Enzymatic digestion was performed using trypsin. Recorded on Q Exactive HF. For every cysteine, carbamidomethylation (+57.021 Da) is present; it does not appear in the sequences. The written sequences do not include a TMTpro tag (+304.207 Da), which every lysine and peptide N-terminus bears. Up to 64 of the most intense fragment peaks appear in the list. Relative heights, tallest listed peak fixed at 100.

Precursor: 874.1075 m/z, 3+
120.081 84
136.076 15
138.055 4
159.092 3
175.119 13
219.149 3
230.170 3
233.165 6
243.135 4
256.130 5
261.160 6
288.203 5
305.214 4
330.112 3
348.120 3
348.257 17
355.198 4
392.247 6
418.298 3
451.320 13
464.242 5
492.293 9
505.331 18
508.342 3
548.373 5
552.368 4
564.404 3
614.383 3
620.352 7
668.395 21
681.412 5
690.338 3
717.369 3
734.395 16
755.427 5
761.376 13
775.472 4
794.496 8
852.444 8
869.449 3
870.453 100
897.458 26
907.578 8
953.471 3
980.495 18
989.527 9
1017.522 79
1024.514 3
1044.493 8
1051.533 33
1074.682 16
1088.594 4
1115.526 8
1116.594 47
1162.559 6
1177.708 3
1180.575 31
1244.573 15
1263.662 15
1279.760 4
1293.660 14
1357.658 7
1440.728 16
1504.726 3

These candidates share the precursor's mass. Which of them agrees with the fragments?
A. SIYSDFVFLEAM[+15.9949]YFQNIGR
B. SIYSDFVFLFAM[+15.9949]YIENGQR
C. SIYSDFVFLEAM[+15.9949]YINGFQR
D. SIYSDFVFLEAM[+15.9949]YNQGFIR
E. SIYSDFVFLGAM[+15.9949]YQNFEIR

The answer is D. For the b and y ions, the match counts are 16 for A, 12 for B, 16 for C, 19 for D and 13 for E.

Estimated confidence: 0.99
Matched peaks: 120.081 [imm F] | 136.076 [imm Y] | 175.119 [y1] | 233.165 [internal-FL-CO] | 243.135 [internal-LE] | 261.160 [internal-FL] | 288.203 [y2] | 305.214 [whole tag] | 330.112 [internal-EAM[+15.9949]-H2O] | 348.120 [internal-EAM[+15.9949]] | 392.247 [b1] | 492.293 [y4] | 505.331 [b2] | 620.352 [y5] | 668.395 [b3] | 717.369 [y6-NH3] | 734.395 [y6] | 755.427 [b4] | 852.444 [b5-H2O] | 870.453 [b5] | 897.458 [y7] | 980.495 [y8-CH4SO] | 989.527 [a6] | 1017.522 [b6] | 1044.493 [y8] | 1051.533 [y9-CH4SO] | 1088.594 [a7] | 1115.526 [y9] | 1116.594 [b7] | 1180.575 [y10-CH4SO] | 1244.573 [y10] | 1263.662 [b8] | 1293.660 [y11-CH4SO] | 1357.658 [y11] | 1440.728 [y12-CH4SO] | 1504.726 [y12]